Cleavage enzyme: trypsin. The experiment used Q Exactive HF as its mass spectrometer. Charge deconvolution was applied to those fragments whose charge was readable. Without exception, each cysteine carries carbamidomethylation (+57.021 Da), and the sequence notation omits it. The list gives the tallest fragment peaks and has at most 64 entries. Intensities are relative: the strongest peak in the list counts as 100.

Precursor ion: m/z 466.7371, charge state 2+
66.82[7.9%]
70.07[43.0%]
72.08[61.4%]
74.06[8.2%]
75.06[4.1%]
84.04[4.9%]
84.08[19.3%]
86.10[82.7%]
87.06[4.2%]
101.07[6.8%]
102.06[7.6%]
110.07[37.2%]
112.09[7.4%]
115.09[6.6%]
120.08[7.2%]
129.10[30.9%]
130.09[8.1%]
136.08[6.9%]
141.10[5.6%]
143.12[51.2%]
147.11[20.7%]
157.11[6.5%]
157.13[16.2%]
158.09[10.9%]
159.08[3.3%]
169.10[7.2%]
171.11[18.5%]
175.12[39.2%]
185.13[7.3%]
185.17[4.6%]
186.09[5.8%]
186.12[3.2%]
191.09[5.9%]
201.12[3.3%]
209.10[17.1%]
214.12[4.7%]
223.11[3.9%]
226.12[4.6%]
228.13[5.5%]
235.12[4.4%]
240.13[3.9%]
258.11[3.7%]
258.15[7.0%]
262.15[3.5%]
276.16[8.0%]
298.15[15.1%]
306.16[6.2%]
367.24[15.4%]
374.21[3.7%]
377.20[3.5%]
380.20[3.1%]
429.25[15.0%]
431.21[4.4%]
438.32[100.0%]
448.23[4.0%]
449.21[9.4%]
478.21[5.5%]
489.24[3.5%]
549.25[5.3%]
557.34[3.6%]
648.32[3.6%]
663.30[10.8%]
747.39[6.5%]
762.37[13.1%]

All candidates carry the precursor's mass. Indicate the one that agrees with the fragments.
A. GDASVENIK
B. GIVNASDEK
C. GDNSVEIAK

Result: B, GIVNASDEK. Matched b and y ions stand at 1 for A, 7 for B and 1 for C.

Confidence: near certain, 99%
Assigned peaks: 147.11 [y1 +K] | 276.16 [y2 +E] | 478.21 [y4 +SD] | 549.25 [y5 +A] | 663.30 [y6 +N] | 762.37 [y7 +V] | 171.11 [b2 +GI] | 129.10 [y1-H2O] | 130.09 [y1-NH3] | 258.15 [y2-H2O] | 143.12 [a2] | 72.08 [imm V] | 84.04 [imm E-H2O] | 84.08 [imm K-NH3] | 86.10 [imm L/I] | 87.06 [imm N] | 102.06 [imm E]